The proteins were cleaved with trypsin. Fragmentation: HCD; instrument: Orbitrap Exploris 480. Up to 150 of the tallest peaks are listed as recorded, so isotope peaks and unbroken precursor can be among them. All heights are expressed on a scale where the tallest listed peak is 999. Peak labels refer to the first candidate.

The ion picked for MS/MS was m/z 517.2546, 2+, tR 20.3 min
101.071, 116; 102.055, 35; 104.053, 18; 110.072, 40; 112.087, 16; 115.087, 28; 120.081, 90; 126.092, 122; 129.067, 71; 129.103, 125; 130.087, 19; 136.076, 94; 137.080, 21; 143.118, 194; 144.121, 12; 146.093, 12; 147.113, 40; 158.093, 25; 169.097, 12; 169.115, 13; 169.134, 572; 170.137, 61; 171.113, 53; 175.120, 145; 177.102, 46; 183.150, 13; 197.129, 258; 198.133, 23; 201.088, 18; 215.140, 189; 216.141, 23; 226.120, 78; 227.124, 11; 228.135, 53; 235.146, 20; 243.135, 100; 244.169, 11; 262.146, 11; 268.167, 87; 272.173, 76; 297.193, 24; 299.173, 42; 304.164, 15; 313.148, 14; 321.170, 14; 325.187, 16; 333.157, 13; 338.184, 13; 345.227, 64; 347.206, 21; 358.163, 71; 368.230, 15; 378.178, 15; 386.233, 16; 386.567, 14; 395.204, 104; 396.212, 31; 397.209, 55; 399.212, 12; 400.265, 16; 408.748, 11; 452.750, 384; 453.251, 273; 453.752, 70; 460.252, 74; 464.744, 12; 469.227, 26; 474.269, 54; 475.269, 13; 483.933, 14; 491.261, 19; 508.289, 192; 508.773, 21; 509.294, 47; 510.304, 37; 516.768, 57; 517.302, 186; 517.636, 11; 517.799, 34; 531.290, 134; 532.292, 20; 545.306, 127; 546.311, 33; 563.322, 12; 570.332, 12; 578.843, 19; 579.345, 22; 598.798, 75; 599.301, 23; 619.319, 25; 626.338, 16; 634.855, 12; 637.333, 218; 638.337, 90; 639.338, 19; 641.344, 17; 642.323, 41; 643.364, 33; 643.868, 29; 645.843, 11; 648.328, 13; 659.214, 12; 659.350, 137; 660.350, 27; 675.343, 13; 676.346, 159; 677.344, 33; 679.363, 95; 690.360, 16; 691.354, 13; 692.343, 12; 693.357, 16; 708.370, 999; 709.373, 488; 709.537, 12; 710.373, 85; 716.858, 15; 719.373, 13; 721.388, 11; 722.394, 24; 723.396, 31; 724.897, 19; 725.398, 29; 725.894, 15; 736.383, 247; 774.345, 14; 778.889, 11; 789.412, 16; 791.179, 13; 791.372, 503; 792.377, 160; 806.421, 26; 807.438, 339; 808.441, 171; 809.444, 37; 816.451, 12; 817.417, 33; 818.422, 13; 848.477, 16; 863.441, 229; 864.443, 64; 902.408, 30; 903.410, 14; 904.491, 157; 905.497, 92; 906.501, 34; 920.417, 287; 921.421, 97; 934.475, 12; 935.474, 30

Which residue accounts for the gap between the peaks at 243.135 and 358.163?
The distance between the peaks is 115.028, which fits the residue mass of aspartate (D), 115.027.

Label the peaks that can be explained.
- 175.120: y1+ +R
- 345.227: y3+ +GL
- 474.269: y4+ +E
- 545.306: y5+ +A
- 676.346: y6+ +M
- 791.372: y7+ +D
- 920.417: y8+ +E
- 243.135: b2+ +IE
- 358.163: b3+ +D
- 158.093: y1-NH3+
- 774.345: y7-NH3+
- 902.408: y8-H2O+
- 215.140: a2+
- 102.055: imm E
- 104.053: imm M
- 112.087: imm R-NH3
- 216.141: a2+ 13C
- 475.269: y4+ 13C
- 546.311: y5+ 13C
- 677.344: y6+ 13C
- 792.377: y7+ 13C
- 903.410: y8-H2O+ 13C
- 921.421: y8+ 13C

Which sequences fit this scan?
{"IEDMAEGLR": 0.99}

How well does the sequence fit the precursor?
Expected m/z 517.2528; deviation +3.5 ppm.